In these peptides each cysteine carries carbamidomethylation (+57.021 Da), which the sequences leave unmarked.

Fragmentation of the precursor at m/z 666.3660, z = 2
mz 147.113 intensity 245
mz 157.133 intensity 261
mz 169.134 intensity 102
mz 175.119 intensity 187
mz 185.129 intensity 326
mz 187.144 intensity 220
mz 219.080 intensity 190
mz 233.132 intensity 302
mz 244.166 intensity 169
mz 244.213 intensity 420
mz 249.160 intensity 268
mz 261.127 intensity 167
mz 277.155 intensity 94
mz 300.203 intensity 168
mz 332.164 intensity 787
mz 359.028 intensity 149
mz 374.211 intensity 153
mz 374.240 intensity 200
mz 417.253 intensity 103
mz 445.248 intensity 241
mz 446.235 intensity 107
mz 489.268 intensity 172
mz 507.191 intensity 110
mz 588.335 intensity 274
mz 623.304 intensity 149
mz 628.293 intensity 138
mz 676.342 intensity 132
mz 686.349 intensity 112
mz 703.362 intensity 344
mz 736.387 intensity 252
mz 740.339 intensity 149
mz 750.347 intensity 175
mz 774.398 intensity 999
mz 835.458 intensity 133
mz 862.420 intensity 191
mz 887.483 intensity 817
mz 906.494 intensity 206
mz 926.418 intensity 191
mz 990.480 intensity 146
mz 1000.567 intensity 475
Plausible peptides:
* LAM(ox)LLADVDNIK | firm
PTMs: oxidation on M3
Chemical formula: C58H102N14O19S
Mass error: +0.6 ppm
Explained intensity: 60%
Cleavages seen: 9 of 11
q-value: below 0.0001
Source protein: Lysine--tRNA ligase (EHI_047810, C4M7X2)
Precursor neutral mass: 1330.717 Da
Assignments:
y1 +K 147.113
y3 +NI 374.240
y4 +D 489.268
y5 +V 588.335
y6 +D 703.362
y7 +A 774.398
y8 +L 887.483
y9 +L 1000.567
b2 +LA 185.129
b3 +M(ox) 332.164
b4 +L 445.248
a2 157.133
a4 417.253
int(AM(ox)) 219.080
int(M(ox)L-CO) 233.132
int(M(ox)L) 261.127
int(M(ox)LL) 374.211

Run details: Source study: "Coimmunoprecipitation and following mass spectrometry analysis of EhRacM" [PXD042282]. Species sampled: Entamoeba histolytica HM-1:IMSS. The enzyme used for digestion was trypsin. The mass spectrometer used for acquisition was Orbitrap Fusion Lumos.